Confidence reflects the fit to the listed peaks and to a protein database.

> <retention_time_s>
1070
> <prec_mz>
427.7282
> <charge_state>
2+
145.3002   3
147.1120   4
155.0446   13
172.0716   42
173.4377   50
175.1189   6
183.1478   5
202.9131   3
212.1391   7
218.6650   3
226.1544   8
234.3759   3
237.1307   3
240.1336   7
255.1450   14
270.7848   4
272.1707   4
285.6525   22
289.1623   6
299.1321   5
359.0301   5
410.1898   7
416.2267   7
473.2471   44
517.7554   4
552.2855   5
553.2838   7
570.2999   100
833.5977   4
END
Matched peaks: 175.1189 = y1, 272.1707 = y2, 416.2267 = y4, 473.2471 = y5, 237.1307 = y5^2+, 570.2999 = y6, 285.6525 = y6^2+, 172.0716 = b2, 255.1450 = y2-NH3, 552.2855 = y6-H2O, 155.0446 = b2-NH3
Matches:
1. GNIPGGSPR | almost certain, 99%
Modifications: none
Elemental formula: C35H59N13O12
Calculated monoisotopic mass: 853.4406 Da
Backbone bonds with an ion: 6 of 8
Source protein: Cell wall protein cwp22 (cwp22, Q183E7)
Position in protein: 85-93
Order not fixed by the main ion series: G1-N2, G6-S7

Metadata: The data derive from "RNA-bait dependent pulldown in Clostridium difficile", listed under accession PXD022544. The sample originates from Clostridioides difficile 630. Sample details: strain: 630; material: cell lysate; extract: RNA-bait pull-down eluate (streptavidin beads). The proteins were cleaved with trypsin. Fragment spectra were generated by HCD and measured on Orbitrap Fusion.